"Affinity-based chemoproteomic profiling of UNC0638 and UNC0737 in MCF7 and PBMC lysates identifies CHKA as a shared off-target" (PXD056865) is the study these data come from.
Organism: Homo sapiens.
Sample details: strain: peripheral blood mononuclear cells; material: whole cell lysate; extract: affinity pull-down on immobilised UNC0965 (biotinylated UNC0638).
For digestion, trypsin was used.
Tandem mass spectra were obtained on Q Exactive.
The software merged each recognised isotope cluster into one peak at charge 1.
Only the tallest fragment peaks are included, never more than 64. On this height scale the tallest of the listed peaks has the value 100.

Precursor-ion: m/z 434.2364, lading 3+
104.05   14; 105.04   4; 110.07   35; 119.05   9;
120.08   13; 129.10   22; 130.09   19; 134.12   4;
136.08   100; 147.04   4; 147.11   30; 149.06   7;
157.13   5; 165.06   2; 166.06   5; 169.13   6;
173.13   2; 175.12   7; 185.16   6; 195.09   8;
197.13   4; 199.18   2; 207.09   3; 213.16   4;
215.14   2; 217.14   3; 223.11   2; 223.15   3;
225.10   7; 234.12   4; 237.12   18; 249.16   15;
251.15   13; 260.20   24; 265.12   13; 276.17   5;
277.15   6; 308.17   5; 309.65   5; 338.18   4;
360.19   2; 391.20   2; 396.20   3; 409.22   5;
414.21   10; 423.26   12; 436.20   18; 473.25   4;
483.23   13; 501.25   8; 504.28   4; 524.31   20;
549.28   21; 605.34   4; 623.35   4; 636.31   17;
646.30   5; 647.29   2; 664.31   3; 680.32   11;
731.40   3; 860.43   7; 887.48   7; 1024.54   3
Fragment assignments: 147.11 [y(1)]; 260.20 [y(2)]; 423.26 [y(3)]; 524.31 [y(4)]; 887.48 [y(7)]; 1024.54 [y(8)]; 277.15 [b(2)]; 414.21 [b(3)]; 501.25 [b(4)]; 664.31 [b(5)]; 129.10 [y(1)-H2O]; 130.09 [y(1)-NH3]; 396.20 [b(3)-H2O]; 483.23 [b(4)-H2O]; 646.30 [b(5)-H2O]; 860.43 [b(7)-H2O]; 249.16 [a(2)]; 473.25 [a(4)]; 636.31 [a(5)]; 197.13 [int LT-H2O]; 207.09 [int HS-H2O]; 215.14 [int LT]; 223.15 [int LH-CO]; 225.10 [int HS]; 237.12 [int TY-CO]; 251.15 [int LH]; 265.12 [int TY]; 338.18 [int LHS]; 110.07 [immonium H]; 136.08 [immonium Y]
Rank 1: YLHSYLTYIK
Probability: 0.99
Mods: none | Calculated monoisotopic mass: 1299.6863 Da | Cleavages seen: 8 of 9 | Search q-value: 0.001 | Protein: Signal recognition particle subunit SRP68 (SRP68, Q9UHB9) | Neutral mass: 1299.687 Da | Peptide ends: one end was not made by the enzyme | Stretches of unproven order: Y1-L2